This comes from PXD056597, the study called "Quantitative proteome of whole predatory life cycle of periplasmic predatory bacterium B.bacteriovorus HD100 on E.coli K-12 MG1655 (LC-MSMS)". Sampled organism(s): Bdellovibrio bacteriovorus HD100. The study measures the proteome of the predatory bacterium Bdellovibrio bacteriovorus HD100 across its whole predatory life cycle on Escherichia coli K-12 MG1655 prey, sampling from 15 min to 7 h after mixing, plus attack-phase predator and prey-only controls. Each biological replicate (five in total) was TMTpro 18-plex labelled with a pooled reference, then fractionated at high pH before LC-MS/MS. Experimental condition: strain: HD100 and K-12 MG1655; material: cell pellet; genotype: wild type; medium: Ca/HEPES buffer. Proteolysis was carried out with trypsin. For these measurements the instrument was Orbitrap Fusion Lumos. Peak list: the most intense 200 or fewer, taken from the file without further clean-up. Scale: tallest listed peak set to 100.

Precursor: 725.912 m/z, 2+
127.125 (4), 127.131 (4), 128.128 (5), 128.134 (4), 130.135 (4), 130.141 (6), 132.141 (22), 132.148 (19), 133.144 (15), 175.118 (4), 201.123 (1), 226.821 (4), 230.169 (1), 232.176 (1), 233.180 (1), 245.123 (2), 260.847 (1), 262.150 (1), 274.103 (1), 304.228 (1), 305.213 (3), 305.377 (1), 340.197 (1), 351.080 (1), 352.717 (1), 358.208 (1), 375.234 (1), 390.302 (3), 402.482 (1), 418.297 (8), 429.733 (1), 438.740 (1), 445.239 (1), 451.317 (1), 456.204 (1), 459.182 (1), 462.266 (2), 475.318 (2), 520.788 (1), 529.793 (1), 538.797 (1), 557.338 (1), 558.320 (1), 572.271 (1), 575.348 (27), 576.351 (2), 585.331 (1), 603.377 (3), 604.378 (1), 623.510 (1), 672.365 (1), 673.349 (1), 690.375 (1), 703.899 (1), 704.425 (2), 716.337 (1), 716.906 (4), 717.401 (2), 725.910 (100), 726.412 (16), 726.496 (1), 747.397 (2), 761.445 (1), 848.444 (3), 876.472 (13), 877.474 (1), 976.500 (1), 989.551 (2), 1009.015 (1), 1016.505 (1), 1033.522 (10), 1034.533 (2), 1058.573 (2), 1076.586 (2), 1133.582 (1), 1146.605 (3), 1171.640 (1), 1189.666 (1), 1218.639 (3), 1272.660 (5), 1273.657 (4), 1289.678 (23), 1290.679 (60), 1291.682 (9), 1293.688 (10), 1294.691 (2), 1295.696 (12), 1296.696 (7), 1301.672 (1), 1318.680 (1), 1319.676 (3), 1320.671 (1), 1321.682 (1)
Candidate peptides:
#1 (tmtpro)-LGQTGDISLSR - confident
Modified residues: a TMTpro tag on the N-terminus
Formula: C55[13C]7H108N16[15N]2O21
Matched intensity: 65%
Bond coverage: 10 of 10
Protein match: Poxvirus G6 (Bd3605, Q6MHE4)
Protein positions: 65-75
Order taken from the database: none
Matched peaks:
* 127.125 = reporter
* 127.131 = reporter
* 128.128 = reporter
* 128.134 = reporter
* 130.135 = reporter
* 130.141 = reporter
* 132.141 = reporter
* 132.148 = reporter
* 133.144 = reporter
* 175.118 = y1
* 201.123 = internal IS
* 245.123 = y2-17
* 262.150 = y2
* 274.103 = internal TGD
* 305.213 = whole tag
* 358.208 = y3-17
* 375.234 = y3
* 390.302 = a1
* 418.297 = b1
* 445.239 = y4-17
* 462.266 = y4
* 475.318 = b2
* 557.338 = y5-18
* 558.320 = y5-17
* 575.348 = y5
* 576.351 = y5 13C
* 603.377 = b3
* 604.378 = b3 13C
* 672.365 = y6-18
* 673.349 = y6-17
* 690.375 = y6
* 704.425 = b4
* 716.906 = precursor-18^2
* 717.401 = precursor-18^2 13C
* 725.910 = precursor^2
* 726.412 = precursor^2 13C
* 747.397 = y7
* 761.445 = b5
* 848.444 = y8
* 876.472 = b6
* 877.474 = b6 13C
* 976.500 = y9
* 989.551 = b7
* 1016.505 = y10-17
* 1033.522 = y10
* 1034.533 = y10 13C
* 1058.573 = b8-18
* 1076.586 = b8
* 1189.666 = b9